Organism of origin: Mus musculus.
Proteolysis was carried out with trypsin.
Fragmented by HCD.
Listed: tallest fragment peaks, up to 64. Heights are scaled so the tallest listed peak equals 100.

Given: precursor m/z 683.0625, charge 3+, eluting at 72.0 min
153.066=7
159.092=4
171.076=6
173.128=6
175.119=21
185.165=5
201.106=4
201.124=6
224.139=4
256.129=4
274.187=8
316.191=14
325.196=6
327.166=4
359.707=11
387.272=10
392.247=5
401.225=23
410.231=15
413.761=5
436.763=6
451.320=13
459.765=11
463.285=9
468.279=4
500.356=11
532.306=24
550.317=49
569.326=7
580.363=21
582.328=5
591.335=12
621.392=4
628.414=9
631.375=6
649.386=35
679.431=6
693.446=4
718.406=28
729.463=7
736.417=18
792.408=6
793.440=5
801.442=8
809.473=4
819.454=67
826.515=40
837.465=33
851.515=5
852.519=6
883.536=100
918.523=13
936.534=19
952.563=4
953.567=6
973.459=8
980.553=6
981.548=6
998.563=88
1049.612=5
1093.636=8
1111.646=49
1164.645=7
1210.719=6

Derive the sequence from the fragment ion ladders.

The neutral mass is 2046.166 Da for the 3+ precursor at m/z 683.0625.

From the C-terminus, the y series, with water plus one proton (19.018) as its origin:
y1 175.119: +156.101 = R
y2 274.187: +99.068 = V
y3 387.272: +113.085 = L/I
y4 500.356: +113.084 = L/I
y5 628.414: +128.058 = Q
y6 729.463: +101.049 = T
y7 826.515: +97.052 = P
y8 883.536: +57.021 = G
y9 998.563: +115.027 = D
y10 1111.646: +113.083 = L/I
y11 1210.719: +99.073 = V
Difference between MH+ and the last y ion: 836.45 = residues not identified by this step

b series from the N-terminal end, starting value H+ (1.007):
b1 392.247: +391.240 = S with the terminal +304.21
b2 463.285: +71.038 = A
b3 550.317: +87.032 = S
b4 649.386: +99.069 = V
b5 736.417: +87.031 = S
b6 837.465: +101.048 = T
b7 936.534: +99.069 = V
b8 1049.612: +113.078 = L/I
b9 1164.645: +115.033 = D

Peptide: (+304.21)-SASVSTVIDGPTQILVR | calculated mass: 2046.165 Da. The ladders do not distinguish L from I.

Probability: 99%
Fragment annotation:
- int TV-CO, 173.13
- y1+, 175.12
- int TV, 201.12
- int GPT, 256.13
- y2+, 274.19
- int PTQ, 327.17
- y3+, 387.27
- b1+, 392.25
- y7++, 413.76
- b2+, 463.29
- y4+, 500.36
- b3-H2O+, 532.31
- b3+, 550.32
- a4+, 621.39
- y5+, 628.41
- b4-H2O+, 631.38
- b4+, 649.39
- b5-H2O+, 718.41
- y6+, 729.46
- b5+, 736.42
- a6+, 809.47
- b6-H2O+, 819.45
- y7+, 826.52
- b6+, 837.47
- y8+, 883.54
- b7-H2O+, 918.52
- b7+, 936.53
- y9-H2O+, 980.55
- y9-H2O+ iso1, 981.55
- y9+, 998.56
- b8+, 1049.61
- y10-H2O+, 1093.64
- y10+, 1111.65
- b9+, 1164.65
- y11+, 1210.72